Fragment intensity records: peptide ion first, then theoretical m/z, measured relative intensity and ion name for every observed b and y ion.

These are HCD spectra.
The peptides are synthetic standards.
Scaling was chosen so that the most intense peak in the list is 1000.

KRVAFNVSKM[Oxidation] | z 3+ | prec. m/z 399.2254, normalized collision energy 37
166.053=604 "y1+"
192.640=62 "b3++"
228.158=62 "b4++"
285.203=167 "b2+"
294.148=563 "y2+"
301.692=83 "b5++"
358.714=42 "b6++"
381.180=1000 "y3+"
384.272=146 "b3+"
455.309=479 "b4+"
480.249=250 "y4+"
594.292=83 "y5+"
602.377=521 "b5+"
716.420=583 "b6+"

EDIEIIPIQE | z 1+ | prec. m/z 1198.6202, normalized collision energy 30
245.077=100 "b2+"
276.119=490 "y2+"
358.161=310 "b3+"
486.256=1000 "y4+"
487.203=750 "b4+"
599.340=200 "y5+"
600.288=550 "b5+"
713.372=50 "b6+"

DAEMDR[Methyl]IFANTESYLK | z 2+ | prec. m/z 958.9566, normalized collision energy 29
147.113=830 "y1+"
260.197=930 "y2+"
423.260=450 "y3+"
510.292=1000 "y4+"
639.793=180 "b11++"
678.370=630 "y11++"
747.830=150 "b13++"
801.403=230 "y13++"
845.382=530 "b7+"
901.443=940 "y15++"
925.463=180 "y8+"
992.451=570 "b8+"
1063.488=310 "b9+"
1072.531=230 "y9+"
1177.531=200 "b10+"
1278.578=180 "b11+"
1407.621=640 "b12+"
1494.653=610 "b13+"
1657.716=680 "b14+"
1770.800=530 "b15+"

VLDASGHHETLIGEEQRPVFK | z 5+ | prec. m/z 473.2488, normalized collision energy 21
147.113=36 "y1+"
213.160=71 "b2+"
387.735=71 "y6++"
401.556=107 "y10+++"
452.256=71 "y7++"
472.933=428 "y12+++"
516.777=54 "y8++"
524.246=286 "b10++"
545.288=1000 "y9++"
580.788=393 "b11++"
601.830=322 "y10++"
607.320=18 "y15+++"
655.338=107 "y17+++"
679.017=71 "y18+++"
717.359=89 "y19+++"

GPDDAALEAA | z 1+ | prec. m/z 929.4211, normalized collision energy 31
155.081=80 "b2+"
270.108=570 "b3+"
385.135=1000 "b4+"
403.219=90 "y4+"
456.173=360 "b5+"
527.210=560 "b6+"
640.294=310 "b7+"
769.336=280 "b8+"

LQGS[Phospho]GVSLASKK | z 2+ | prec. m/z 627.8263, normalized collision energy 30
147.113=290 "y1+"
242.150=1000 "b2+"
275.208=80 "y2+"
299.171=130 "b3+"
362.240=300 "y3+"
433.277=280 "y4+"
507.255=70 "y10++"
546.361=100 "y5+"
571.284=140 "y11++"
622.260=90 "b6+"
633.393=660 "y6+"
732.461=60 "y7+"
789.483=250 "y8+"
956.481=110 "y9+"
1013.503=670 "y10+"

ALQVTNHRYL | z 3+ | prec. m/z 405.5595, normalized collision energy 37
132.102=80 "y1+"
185.128=140 "b2+"
294.666=150 "y4++"
295.165=130 "y2+"
351.688=90 "y5++"
402.212=90 "y6++"
451.266=360 "y3+"
451.746=40 "y7++"
588.325=560 "y4+"
702.368=470 "y5+"
803.416=1000 "y6+"
902.484=230 "y7+"

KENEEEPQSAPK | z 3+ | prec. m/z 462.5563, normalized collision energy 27
147.113=70 "y1+"
244.166=260 "y2+"
258.145=30 "b2+"
314.177=1000 "y6++"
315.203=70 "y3+"
315.640=30 "b5++"
372.188=70 "b3+"
380.161=10 "b6++"
402.235=350 "y4+"
501.230=220 "b4+"
530.293=140 "y5+"
627.346=860 "y6+"
630.273=440 "b5+"
756.389=60 "y7+"
759.316=370 "b6+"
856.368=10 "b7+"

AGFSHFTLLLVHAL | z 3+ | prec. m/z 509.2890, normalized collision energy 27
129.066=210 "b2+"
132.102=80 "y1+"
203.139=50 "y2+"
276.134=20 "b3+"
276.679=130 "y5++"
324.150=10 "b6++"
333.221=150 "y6++"
340.198=620 "y3+"
374.674=70 "b7++"
431.216=60 "b8++"
439.266=630 "y4+"
487.758=40 "b9++"
500.225=50 "b5+"
552.350=1000 "y5+"
582.350=140 "y10++"
625.866=160 "y11++"
647.294=80 "b6+"
662.364=160 "b12++"
665.434=600 "y6+"
697.883=10 "b13++"
699.401=390 "y12++"
727.911=750 "y13++"
748.341=400 "b7+"
778.519=130 "y7+"
861.425=580 "b8+"
879.566=90 "y8+"
974.509=200 "b9+"
1026.635=60 "y9+"
1087.594=10 "b10+"

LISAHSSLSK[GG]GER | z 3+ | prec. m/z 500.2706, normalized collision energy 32
175.119=90 "y1+"
227.175=130 "b2+"
302.164=10 "y4++"
304.162=20 "y2+"
345.680=20 "y5++"
361.183=200 "y3+"
522.303=20 "b5+"
557.784=610 "y9++"
593.302=100 "y10++"
603.321=90 "y4+"
636.818=1000 "y11++"
690.353=280 "y5+"
693.360=430 "y12++"
696.367=50 "b7+"
803.437=110 "y6+"
809.452=20 "b8+"
890.469=270 "y7+"
977.501=580 "y8+"
1114.560=30 "y9+"